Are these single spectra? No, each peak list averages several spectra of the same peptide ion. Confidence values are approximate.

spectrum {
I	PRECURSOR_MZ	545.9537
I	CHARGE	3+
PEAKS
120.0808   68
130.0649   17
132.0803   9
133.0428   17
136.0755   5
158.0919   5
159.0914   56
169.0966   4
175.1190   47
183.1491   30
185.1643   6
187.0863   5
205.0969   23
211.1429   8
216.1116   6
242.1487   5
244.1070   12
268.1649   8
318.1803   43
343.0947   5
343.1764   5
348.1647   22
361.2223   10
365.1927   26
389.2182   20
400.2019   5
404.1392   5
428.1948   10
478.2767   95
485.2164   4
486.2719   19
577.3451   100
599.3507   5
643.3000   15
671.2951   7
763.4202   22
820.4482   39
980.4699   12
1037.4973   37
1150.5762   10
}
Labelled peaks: {"Imm-F": 120.0808, "Imm-C(cam)": 133.0428, "y1-17": 158.0919, "Imm-W": 159.0914, "int. AP": 169.0966, "y1": 175.1190, "int. PL-28": 183.1491, "b2-18": 187.0863, "b2": 205.0969, "int. PL": 211.1429, "int. GW-28": 216.1116, "int. GLA": 242.1487, "int. GW": 244.1070, "int. PLG": 268.1649, "b3": 318.1803, "int. GWV": 343.1764, "y2-17": 348.1647, "a4": 361.2223, "y2": 365.1927, "b4": 389.2182, "int. C[Carbamidomethyl]GW": 404.1392, "int. PLGC[Carbamidomethyl]": 428.1948, "y3": 478.2767, "int. PLGC[Carbamidomethyl]G": 485.2164, "b5": 486.2719, "y4": 577.3451, "b6": 599.3507, "int. PLGC[Carbamidomethyl]GW": 671.2951, "y5": 763.4202, "y6": 820.4482, "y7": 980.4699, "y8": 1037.4973, "y9": 1150.5762}
Candidate: FGLAPLGC[Carbamidomethyl]GWVIW[Trp->Kynurenin]R
ID confidence: near certain
Alternative assignments: none
Intensity explained: 93%; Backbone bonds with an ion: 12 of 13; Order taken from the database: F1-G2

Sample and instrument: Sample from Escherichia coli. Fragmentation mode: HCD.